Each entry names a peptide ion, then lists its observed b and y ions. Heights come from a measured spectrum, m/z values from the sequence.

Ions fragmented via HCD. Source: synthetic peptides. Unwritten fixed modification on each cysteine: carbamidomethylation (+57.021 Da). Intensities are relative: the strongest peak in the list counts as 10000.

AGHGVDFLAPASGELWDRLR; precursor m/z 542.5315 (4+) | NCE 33
129.066 (77) "b2"
175.119 (457) "y1"
222.656 (118) "y3++"
266.125 (107) "b3"
288.203 (195) "y2"
342.659 (156) "b7++"
399.201 (378) "b8++"
422.215 (191) "b5"
429.751 (277) "y6++"
433.898 (3130) "y11+++"
444.304 (638) "y3"
483.246 (128) "b10++"
522.783 (327) "y8++"
537.242 (640) "b6"
566.299 (1870) "y9++"
601.817 (2991) "y10++"
650.344 (10000) "y11++"
684.310 (2788) "b7"
685.862 (1672) "y12++"
742.404 (227) "y13++"
797.394 (1338) "b8"
858.494 (223) "y6"
868.431 (607) "b9"

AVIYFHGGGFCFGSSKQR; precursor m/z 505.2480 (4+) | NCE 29
171.113 (3064) "b2"
175.119 (509) "y1"
284.197 (215) "b3"
303.172 (623) "y5++"
303.178 (623) "y2"
331.683 (680) "y6++"
405.217 (634) "y7++"
431.272 (288) "y3"
475.554 (4050) "y13+++"
485.232 (700) "y8++"
518.305 (663) "y4"
524.577 (3528) "y14+++"
578.932 (4290) "y15+++"
605.337 (909) "y5"
615.788 (906) "y11++"
616.626 (10000) "y16+++"
644.299 (4966) "y12++"
649.649 (500) "y17+++"
662.358 (2708) "y6"
712.828 (3315) "y13++"
786.362 (2061) "y14++"
809.426 (1614) "y7"
867.894 (494) "y15++"
969.457 (237) "y8"
1287.590 (145) "y12"

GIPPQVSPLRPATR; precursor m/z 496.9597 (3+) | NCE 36
171.113 (339) "b2"
175.119 (997) "y1"
357.224 (68) "y6++"
405.751 (556) "y7++"
444.257 (948) "y4"
449.267 (1078) "y8++"
498.801 (2805) "y9++"
562.830 (3955) "y10++"
611.357 (10000) "y11++"
659.883 (1964) "y12++"
810.494 (99) "y7"